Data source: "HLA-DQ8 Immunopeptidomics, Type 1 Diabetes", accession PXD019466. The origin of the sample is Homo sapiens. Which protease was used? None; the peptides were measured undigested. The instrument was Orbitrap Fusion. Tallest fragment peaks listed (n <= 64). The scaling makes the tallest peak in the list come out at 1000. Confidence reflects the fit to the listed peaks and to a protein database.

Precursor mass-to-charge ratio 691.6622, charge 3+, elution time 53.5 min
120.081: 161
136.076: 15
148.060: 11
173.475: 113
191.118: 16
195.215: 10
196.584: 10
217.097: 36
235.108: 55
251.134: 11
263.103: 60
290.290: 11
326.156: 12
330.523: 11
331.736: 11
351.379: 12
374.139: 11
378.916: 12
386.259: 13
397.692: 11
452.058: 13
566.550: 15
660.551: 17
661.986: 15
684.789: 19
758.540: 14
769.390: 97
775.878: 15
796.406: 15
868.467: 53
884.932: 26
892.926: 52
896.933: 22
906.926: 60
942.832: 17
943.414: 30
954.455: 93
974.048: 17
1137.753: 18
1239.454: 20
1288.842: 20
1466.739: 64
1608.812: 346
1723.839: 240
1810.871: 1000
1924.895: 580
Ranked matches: {"FDSDAASPREEPRAPWIE": "high"}
Elemental formula: C91H133N25O31; Calculated monoisotopic mass: 2071.9599 Da; Mass error: +2.3 ppm; Cleavages seen: 8 of 17; From protein: HLA class I histocompatibility antigen, B alpha chain (HLA-B, P01889); Species: Homo sapiens
Identified fragments:
120.081: 161 = Imm-F
136.076: 15 = ?
148.060: 11 = y1
173.475: 113 = ?
191.118: 16 = ?
195.215: 10 = ?
196.584: 10 = ?
217.097: 36 = ?
235.108: 55 = a2
251.134: 11 = ?
263.103: 60 = b2
290.290: 11 = ?
326.156: 12 = ?
330.523: 11 = ?
331.736: 11 = ?
351.379: 12 = ?
374.139: 11 = ?
378.916: 12 = ?
386.259: 13 = ?
397.692: 11 = ?
452.058: 13 = ?
566.550: 15 = ?
660.551: 17 = ?
661.986: 15 = ?
684.789: 19 = ?
758.540: 14 = ?
769.390: 97 = y13²⁺
775.878: 15 = ?
796.406: 15 = ?
868.467: 53 = y7
884.932: 26 = ?
892.926: 52 = ?
896.933: 22 = y16-H2O²⁺
906.926: 60 = b16²⁺
942.832: 17 = ?
943.414: 30 = ?
954.455: 93 = b17-H2O²⁺
974.048: 17 = ?
1137.753: 18 = ?
1239.454: 20 = ?
1288.842: 20 = ?
1466.739: 64 = y12
1608.812: 346 = y14
1723.839: 240 = y15
1810.871: 1000 = y16
1924.895: 580 = ?